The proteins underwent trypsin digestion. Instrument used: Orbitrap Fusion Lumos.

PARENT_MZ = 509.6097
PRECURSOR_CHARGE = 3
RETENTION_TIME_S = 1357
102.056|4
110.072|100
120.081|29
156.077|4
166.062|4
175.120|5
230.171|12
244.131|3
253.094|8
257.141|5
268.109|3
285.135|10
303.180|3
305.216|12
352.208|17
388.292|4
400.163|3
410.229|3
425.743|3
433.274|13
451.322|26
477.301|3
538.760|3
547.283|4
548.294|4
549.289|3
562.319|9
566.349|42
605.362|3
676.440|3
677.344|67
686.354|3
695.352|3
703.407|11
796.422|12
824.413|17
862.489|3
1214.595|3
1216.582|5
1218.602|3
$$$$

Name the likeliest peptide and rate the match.
[+304.2071]-QEDFHDK[+304.2071] (secure)

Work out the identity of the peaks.
451.322  y1
566.349  y2
703.407  y3
352.208  y3(2+)
425.743  y4(2+)
433.274  b1
562.319  b2
677.344  b3
824.413  b4
538.760  b6(2+)
796.422  a4
253.094  internal-HD
257.141  internal-FH-CO
285.135  internal-FH
400.163  internal-DFH
102.056  imm E
110.072  imm H
120.081  imm F
305.216  tag ion

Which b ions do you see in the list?
b1, b2, b3, b4 and b6.

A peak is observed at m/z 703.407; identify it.
The peak at m/z 703.407 is assigned to y3, which represents the last 3 residues (HDK), charge 1+.

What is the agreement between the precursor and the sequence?
We calculate m/z 509.6080, so the error is +3.3 ppm.

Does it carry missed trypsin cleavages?
No.